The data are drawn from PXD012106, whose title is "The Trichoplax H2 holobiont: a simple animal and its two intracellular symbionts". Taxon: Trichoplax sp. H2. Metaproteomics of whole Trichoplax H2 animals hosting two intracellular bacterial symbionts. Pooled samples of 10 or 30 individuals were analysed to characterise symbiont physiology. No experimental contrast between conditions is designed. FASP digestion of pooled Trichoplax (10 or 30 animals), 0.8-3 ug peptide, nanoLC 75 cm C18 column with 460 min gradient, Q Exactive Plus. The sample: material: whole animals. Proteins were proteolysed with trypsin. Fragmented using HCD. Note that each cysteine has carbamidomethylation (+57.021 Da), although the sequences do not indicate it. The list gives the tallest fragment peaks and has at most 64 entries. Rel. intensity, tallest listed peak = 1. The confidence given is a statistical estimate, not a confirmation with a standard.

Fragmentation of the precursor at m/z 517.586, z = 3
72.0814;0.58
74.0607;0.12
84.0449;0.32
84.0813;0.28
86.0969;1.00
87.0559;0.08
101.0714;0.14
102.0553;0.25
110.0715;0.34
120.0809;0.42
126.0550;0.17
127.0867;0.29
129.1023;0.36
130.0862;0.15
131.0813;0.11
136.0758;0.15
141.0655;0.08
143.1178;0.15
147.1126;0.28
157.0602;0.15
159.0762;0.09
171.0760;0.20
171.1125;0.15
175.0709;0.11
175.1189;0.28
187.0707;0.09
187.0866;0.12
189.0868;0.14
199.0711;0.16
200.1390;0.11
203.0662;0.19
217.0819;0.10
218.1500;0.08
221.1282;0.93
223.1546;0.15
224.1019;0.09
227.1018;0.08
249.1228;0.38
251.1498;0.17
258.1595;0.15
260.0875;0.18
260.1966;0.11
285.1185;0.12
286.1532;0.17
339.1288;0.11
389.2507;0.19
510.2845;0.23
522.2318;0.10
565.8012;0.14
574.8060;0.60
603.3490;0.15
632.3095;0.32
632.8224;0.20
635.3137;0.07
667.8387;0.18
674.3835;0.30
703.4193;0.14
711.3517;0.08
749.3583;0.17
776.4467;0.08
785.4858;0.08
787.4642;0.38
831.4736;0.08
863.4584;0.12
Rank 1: ESADERPTFETLR
P(correct): 99%
Next best: none found
PTMs: none | Formula: C65H103N19O25 | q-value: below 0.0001 | Observed mass: 1549.736 Da
Assigned peaks: 86.0969: immonium L/I | 574.8060: y9^2+ | 120.0809: immonium F | 84.0449: immonium E-18 | 175.1189: y1 | 102.0553: a1 | 510.2845: y8^2+ | 389.2507: y3 | 667.8387: y11^2+ | 199.0711: b2-18 | 189.0868: a2 | 565.8012: y9-18^2+ | 863.4584: y7 | 74.0607: immonium T | 217.0819: b2 | 711.3517: y12^2+